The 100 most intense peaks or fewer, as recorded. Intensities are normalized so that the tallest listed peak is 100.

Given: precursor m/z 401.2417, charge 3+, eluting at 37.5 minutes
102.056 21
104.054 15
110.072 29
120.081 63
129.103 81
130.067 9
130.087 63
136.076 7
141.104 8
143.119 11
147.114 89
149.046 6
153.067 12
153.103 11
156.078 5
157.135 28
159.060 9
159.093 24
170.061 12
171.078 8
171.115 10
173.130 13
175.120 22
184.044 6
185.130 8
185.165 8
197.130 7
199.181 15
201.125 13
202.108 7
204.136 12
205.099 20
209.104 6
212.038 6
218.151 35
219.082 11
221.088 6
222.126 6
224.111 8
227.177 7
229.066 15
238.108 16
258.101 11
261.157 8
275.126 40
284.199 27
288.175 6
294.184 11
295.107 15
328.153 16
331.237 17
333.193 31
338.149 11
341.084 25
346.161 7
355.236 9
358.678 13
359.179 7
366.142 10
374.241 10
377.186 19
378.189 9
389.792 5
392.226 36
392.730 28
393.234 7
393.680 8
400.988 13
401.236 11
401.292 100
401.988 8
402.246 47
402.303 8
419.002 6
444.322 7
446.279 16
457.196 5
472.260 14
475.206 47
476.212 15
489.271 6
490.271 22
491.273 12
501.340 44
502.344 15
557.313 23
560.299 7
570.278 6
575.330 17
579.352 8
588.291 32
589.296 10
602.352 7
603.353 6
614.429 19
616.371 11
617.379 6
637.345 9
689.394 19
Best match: HHAELLGLIAK (99%)
Theoretical neutral mass: 1200.6979 Da; Error: +4.5 ppm; Explained intensity: 39%; Taxon: Saccharomyces cerevisiae; Observed mass: 1200.703 Da; Order not shown by the fragments: none
Marked peaks: 102.056 -> E immonium, 110.072 -> H immonium, 129.103 -> y1-H2O, 130.087 -> y1-NH3, 147.114 -> y1, 201.125 -> y2-NH3, 218.151 -> y2, 238.108 -> b4 2+, 275.126 -> b2, 284.199 -> internal LLG, 328.153 -> b3-H2O, 331.237 -> y3, 338.149 -> internal HAE, 346.161 -> b3, 355.236 -> internal GLIA, 444.322 -> y4, 457.196 -> b4-H2O, 475.206 -> b4, 476.212 -> b4 isotope, 501.340 -> y5, 502.344 -> y5 isotope, 560.299 -> a5, 570.278 -> b5-H2O, 588.291 -> b5, 589.296 -> b5 isotope, 614.429 -> y6

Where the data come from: Sample source (organism): Saccharomyces cerevisiae. The sample: material: mitochondria; genotype: fmp40 deletion; method: Orbitrap Exploris 480, DDA positive mode. The proteins had been digested by trypsin. Dissociation method: HCD.